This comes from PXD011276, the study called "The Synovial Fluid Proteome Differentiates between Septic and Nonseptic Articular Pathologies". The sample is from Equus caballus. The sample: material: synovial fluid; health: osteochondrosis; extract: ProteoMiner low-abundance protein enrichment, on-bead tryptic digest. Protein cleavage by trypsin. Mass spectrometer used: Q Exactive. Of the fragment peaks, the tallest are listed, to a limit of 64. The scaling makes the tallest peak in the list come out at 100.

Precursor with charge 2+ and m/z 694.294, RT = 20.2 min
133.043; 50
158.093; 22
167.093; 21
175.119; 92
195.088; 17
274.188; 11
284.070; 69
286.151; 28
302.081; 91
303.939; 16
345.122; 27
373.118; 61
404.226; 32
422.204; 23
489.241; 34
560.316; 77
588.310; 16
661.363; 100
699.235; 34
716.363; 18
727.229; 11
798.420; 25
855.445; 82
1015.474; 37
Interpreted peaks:
y1 +R: 175.119
y3 +QT: 404.226
y5 +GV: 560.316
y6 +T: 661.363
y7 +H: 798.420
y8 +G: 855.445
y9 +C(+57.02): 1015.474
b3 +C(+39.99)SA: 302.081
b4 +A: 373.118
b7 +C(+57.02)GH: 727.229
y1-NH3: 158.093
b3-H2O: 284.070
a4: 345.122
a7: 699.235
GH-CO internal: 167.093
GH internal: 195.088
imm C(cam): 133.043
Sequence: C(+39.99)SAAC(+57.02)GHTGVQTR
Confidence: 0.70
Neutral mass: 1386.573 Da